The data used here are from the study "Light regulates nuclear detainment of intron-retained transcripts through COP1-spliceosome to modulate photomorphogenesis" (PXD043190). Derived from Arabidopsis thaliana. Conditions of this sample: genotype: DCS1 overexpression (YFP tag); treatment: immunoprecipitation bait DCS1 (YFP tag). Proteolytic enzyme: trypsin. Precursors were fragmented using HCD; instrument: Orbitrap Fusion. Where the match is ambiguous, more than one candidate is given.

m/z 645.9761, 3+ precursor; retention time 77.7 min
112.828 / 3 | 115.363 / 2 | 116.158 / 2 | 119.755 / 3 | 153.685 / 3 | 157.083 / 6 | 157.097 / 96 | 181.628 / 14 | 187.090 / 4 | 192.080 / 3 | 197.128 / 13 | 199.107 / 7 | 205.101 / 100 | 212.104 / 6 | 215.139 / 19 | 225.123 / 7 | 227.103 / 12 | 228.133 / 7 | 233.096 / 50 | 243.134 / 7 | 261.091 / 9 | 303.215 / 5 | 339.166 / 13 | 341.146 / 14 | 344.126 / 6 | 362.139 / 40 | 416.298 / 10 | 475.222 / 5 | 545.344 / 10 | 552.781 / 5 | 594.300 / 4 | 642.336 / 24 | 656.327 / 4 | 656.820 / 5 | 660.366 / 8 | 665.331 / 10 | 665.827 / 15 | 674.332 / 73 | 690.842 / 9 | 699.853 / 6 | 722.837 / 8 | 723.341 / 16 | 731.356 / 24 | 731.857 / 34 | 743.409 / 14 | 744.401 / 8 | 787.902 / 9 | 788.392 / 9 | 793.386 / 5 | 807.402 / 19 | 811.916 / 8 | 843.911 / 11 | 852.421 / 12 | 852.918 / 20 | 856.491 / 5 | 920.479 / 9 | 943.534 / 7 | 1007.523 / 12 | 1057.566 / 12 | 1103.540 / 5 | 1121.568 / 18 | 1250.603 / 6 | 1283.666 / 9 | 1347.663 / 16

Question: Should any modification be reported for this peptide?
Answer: Yes, it bears oxidation on M11.

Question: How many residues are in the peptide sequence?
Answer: 16 residues long.

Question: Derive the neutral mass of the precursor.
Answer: 1934.906 Da, calculated as (m/z − 1.00728) × 3.

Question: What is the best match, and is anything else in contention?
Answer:
- TMEINPENSIM(ox)DELRK (almost certain, 99%)

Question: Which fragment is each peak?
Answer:
199.107 → internal-PE-CO
205.101 → a2
212.104 → internal-NP
215.139 → internal-EI-CO
225.123 → internal-EI-H2O
227.103 → internal-PE
228.133 → internal-IN
233.096 → b2
243.134 → internal-EI
261.091 → internal-ME
303.215 → y2
341.146 → internal-NPE
344.126 → b3-H2O
362.139 → b3
416.298 → y3
475.222 → b4
545.344 → y4
552.781 → y9-NH3^2
642.336 → y11-CH4SO^2
660.366 → y5
665.331 → y11-H2O^2
665.827 → y11-NH3^2
674.332 → y11^2
722.837 → y12-NH3^2
731.356 → y12^2
731.857 → y12^2+i
743.409 → y6-CH4SO
787.902 → y13^2
807.402 → y6
843.911 → y14-NH3^2
852.421 → y14^2
852.918 → y14^2+i
856.491 → y7-CH4SO
920.479 → y7
1007.523 → y8
1057.566 → y9-CH4SO
1103.540 → y9-H2O
1121.568 → y9
1250.603 → y10
1283.666 → y11-CH4SO
1347.663 → y11

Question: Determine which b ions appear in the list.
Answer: b2, b3 and b4.

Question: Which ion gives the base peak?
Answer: The ion observed at m/z 205.101 is a2. It represents the first 2 residues (TM), charge 1+, minus CO.

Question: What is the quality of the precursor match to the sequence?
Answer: Referenced to the computed m/z of 645.9765, the error is -0.7 ppm.

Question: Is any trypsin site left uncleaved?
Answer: 1: after R15.